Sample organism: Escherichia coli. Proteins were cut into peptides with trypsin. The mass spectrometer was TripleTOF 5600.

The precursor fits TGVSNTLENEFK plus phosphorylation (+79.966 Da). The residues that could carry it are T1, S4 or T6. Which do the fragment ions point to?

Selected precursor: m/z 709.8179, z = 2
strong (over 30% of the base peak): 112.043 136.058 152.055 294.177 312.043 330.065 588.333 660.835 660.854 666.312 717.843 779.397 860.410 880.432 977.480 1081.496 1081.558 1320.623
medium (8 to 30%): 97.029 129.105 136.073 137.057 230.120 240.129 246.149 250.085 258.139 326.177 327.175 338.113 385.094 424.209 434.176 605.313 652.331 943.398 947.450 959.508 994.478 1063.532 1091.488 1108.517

b3+ at 338.113 and y9+ at 1081.496 can be explained by T1 but not by S4. Localization to T1 is in line with b3+ at 338.113, y7+ at 880.432 and y9+ at 1081.496; localization to T6 is not. The site turns out to be T1: T[Phospho]GVSNTLENEFK.

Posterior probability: 98%
Ion assignments: y2+ at 294.177, y5+ at 666.312, y6+ at 779.397, y7+ at 880.432, y8+ at 994.478, y9+ at 1081.496, b3+ at 338.113, b3-H3PO4+ at 240.129, precursor-H3PO4++ at 660.835